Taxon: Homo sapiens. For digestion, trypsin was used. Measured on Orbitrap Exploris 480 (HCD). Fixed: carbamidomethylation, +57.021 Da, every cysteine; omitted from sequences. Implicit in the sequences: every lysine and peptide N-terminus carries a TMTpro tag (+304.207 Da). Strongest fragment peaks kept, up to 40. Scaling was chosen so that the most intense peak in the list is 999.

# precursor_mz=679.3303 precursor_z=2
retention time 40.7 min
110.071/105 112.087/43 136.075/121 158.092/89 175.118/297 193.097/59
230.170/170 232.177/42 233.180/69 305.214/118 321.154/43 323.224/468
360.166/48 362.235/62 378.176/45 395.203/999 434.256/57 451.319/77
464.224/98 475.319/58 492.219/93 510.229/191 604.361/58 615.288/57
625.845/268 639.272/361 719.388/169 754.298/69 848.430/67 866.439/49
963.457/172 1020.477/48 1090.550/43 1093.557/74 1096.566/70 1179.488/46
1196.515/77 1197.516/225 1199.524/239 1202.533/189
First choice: GLQ[Deamidated]DEDGYR
Conf.: 99%
Alternative assignments: none found
Monoisotopic mass: 1356.6482 Da | Mass error: -1.6 ppm | Intensity explained: 55% | Bonds covered: 8 of 8 | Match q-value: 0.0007 | Observed mass: 1356.646 Da
Labelled peaks: Imm-R-NH3 = 112.087 | Imm-Y = 136.075 | y1-NH3 = 158.092 | y1 = 175.118 | cleaved tag = 305.214 | y2-NH3 = 321.154 | b1 = 362.235 | y3-NH3 = 378.176 | y3 = 395.203 | b2 = 475.319 | y4-H2O = 492.219 | y4 = 510.229 | b3 = 604.361 | y5 = 639.272 | b4 = 719.388 | y6 = 754.298 | b5 = 848.430 | b6 = 963.457 | b7 = 1020.477